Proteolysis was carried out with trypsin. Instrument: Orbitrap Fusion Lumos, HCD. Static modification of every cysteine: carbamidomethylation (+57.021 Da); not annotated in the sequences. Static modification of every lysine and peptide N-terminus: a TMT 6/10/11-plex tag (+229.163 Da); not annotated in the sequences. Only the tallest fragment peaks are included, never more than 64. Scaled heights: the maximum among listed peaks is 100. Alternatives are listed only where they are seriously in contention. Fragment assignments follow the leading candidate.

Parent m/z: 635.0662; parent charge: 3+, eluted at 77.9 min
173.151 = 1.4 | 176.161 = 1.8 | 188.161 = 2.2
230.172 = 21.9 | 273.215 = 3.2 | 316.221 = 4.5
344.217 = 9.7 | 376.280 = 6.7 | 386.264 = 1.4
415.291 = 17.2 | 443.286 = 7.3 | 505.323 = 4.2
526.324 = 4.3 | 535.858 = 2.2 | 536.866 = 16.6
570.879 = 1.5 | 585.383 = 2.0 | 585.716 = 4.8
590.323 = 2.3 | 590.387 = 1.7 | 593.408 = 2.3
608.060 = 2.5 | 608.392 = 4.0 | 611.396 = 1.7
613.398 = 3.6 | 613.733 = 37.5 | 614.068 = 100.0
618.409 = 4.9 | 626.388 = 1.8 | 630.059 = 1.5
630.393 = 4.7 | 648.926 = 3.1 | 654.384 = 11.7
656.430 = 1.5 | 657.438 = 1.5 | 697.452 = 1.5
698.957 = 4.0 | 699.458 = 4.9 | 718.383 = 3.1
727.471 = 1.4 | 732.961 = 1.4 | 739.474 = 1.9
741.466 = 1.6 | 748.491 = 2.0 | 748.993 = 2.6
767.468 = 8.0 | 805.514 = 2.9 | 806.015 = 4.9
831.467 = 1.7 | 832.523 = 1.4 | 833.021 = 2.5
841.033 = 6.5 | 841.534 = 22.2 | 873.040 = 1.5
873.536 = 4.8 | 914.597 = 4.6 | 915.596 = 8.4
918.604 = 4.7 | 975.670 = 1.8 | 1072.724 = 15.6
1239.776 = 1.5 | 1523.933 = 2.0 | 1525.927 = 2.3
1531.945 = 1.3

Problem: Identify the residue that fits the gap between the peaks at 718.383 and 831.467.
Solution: The residue mass of leucine or isoleucine (L/I) is 113.084, which matches the gap of 113.084.

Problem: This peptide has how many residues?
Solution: Number of residues: 10.

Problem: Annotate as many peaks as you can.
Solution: {"230.17": "intact tag", "316.22": "a1", "344.22": "b1", "376.28": "y1", "415.29": "a2", "443.29": "b2", "505.32": "y2", "526.32": "b3-CH4SO", "536.87": "y5^2", "590.32": "b3", "593.41": "y6^2", "613.73": "p-CH4SO^3", "618.41": "y3", "648.93": "y7-NH3^2", "654.38": "b4-CH4SO", "657.44": "y7^2", "697.45": "int. PKLE", "718.38": "b4", "767.47": "b5-CH4SO", "831.47": "b5", "975.67": "y4", "1072.72": "y5"}

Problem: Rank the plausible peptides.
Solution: NVM(ox)QIPKLEK
Match probability: 0.99

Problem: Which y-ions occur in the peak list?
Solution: y1, y2, y3, y4, y5, y6 and y7.